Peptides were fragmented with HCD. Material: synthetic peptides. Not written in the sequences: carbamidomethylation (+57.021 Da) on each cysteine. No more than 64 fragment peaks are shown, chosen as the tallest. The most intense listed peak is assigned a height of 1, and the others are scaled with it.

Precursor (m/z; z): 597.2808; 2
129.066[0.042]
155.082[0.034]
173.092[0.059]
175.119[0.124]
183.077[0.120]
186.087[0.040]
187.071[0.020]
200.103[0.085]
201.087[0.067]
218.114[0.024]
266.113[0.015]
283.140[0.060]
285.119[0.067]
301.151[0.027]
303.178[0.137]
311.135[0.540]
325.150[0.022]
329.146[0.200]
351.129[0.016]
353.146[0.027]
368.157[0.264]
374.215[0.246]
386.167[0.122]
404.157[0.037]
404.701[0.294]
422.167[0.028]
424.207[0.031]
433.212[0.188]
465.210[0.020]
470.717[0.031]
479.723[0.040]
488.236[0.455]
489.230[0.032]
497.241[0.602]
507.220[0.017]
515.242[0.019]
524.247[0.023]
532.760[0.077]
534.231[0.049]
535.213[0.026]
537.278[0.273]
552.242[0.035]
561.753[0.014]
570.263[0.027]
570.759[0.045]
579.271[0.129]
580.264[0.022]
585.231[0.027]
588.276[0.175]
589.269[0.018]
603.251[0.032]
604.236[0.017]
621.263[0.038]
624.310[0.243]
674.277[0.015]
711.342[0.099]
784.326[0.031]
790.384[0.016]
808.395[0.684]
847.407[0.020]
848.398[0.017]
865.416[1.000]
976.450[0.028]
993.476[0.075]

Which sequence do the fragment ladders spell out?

The precursor's neutral mass is 1192.547 Da, given m/z 597.2808 and charge 2+.

y ladder as read from the C-terminus, with water plus a proton (19.018) as the base:
y1 175.119: +156.101 = R
y2 303.178: +128.059 = Q
y3 374.215: +71.037 = A
y4 537.278: +163.063 = Y
y5 624.310: +87.032 = S
y6 711.342: +87.032 = S
y7 808.395: +97.053 = P
y8 865.416: +57.021 = G
y9 993.476: +128.060 = Q
Gap between the last y ion and the whole peptide (MH+): 200.08 = perhaps A + E (order unknown)

Stepping through the b ions from the N-terminus, beginning from a proton (1.007):
b2 201.087: +200.080 = perhaps A + E (order unknown)
b3 329.146: +128.059 = Q
b4 386.167: +57.021 = G

Reading, N- to C-terminus: [gap 200.080]QGPSSYAQR (unresolved stretches are given as masses).

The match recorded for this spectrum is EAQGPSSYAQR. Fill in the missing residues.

200.080: EA, 200.080 by calculation
The peptide's calculated mass is 1192.547 Da.

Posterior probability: 0.99
Fragment matches:
GP internal 155.082
a2 173.092
y1 175.119
b2-H2O 183.077
QG internal 186.087
AQ internal 200.103
b2 201.087
QGP internal 283.140
a3 301.151
y2 303.178
b3-H2O 311.135
b3 329.146
b4-H2O 368.157
y3 374.215
b4 386.167
y7++ 404.701
y8-H2O++ 424.207
y8++ 433.212
b5-H2O 465.210
y9-H2O++ 488.236
y9++ 497.241
y10-NH3++ 524.247
y10++ 532.760
y4 537.278
b6-H2O 552.242
parent-H2O++ 588.276
y5 624.310
y6 711.342
y7-H2O 790.384
y7 808.395
y8-H2O 847.407
y8-NH3 848.398
y8 865.416
y9-NH3 976.450
y9 993.476